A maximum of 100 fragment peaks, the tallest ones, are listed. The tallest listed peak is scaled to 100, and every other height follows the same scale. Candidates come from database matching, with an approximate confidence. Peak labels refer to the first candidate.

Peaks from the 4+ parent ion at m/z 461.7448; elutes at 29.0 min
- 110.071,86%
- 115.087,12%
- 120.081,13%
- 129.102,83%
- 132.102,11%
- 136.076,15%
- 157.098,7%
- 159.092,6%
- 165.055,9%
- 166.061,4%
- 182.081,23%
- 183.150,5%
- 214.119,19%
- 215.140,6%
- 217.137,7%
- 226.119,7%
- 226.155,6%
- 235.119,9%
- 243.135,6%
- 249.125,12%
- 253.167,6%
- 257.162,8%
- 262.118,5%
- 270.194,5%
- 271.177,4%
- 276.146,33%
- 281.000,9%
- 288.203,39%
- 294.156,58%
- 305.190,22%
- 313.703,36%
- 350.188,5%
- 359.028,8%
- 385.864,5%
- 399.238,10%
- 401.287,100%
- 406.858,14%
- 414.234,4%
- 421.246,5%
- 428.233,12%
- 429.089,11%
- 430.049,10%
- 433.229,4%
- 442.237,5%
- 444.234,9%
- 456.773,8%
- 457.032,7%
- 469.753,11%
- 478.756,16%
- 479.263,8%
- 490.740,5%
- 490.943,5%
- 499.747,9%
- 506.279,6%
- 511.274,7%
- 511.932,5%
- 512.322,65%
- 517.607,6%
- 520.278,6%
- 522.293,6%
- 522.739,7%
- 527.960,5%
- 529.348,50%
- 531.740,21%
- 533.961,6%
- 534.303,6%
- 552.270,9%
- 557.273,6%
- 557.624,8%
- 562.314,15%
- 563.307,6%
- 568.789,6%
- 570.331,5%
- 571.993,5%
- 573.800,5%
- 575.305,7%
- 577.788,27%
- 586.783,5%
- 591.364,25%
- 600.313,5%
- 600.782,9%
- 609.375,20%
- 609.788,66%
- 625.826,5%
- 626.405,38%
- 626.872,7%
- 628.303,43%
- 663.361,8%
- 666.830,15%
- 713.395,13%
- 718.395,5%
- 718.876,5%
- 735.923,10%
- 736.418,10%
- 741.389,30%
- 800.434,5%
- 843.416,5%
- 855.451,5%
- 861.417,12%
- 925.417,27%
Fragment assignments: 132.102 (y1) | 288.203 (y2) | 401.287 (y3) | 529.348 (y4) | 626.405 (y5) | 313.703 (y5^2+) | 517.607 (y13^3+) | 157.098 (b2) | 294.156 (b3) | 718.395 (b7) | 855.451 (b8) | 428.233 (b8^2+) | 478.756 (b9^2+) | 552.270 (b10^2+) | 609.788 (b11^2+) | 406.858 (b11^3+) | 270.194 (y2-H2O) | 271.177 (y2-NH3) | 512.322 (y4-NH3) | 609.375 (y5-NH3) | 305.190 (y5-NH3^2+) | 718.876 (y12-NH3^2+) | 276.146 (b3-H2O) | 469.753 (b9-H2O^2+) | 600.782 (b11-H2O^2+) | 129.102 (a2) | 226.119 (int(PQ)) | 226.155 (int(PK)) | 235.119 (int(HP)) | 257.162 (int(KQ)) | 562.314 (int(PKQAH)) | 663.361 (int(PKQAHT)) | 110.071 (immonium H)
First choice: GVHPKQAHTM(+15.99)DPQLRL
Reliability: near certain, 99%
Mods: oxidation on M10
Elemental formula: C79H130N26O23S
Monoisotopic mass: 1842.9523 Da
Error: -1.2 ppm
Intensity explained: 57%
Bond coverage: 11 of 15
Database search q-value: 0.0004
Measured neutral mass: 1842.950 Da

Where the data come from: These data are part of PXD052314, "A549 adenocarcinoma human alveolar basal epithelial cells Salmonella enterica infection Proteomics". The study covers Escherichia coli and Homo sapiens. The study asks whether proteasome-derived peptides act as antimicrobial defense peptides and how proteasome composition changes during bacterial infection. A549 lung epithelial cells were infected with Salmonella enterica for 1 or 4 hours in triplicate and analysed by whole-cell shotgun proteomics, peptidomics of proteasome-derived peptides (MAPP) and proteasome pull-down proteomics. The sample: strain: A549; material: cells. The peptides went into the measurement without being digested by a protease. Spectra were recorded on Orbitrap Exploris 480 using HCD fragmentation.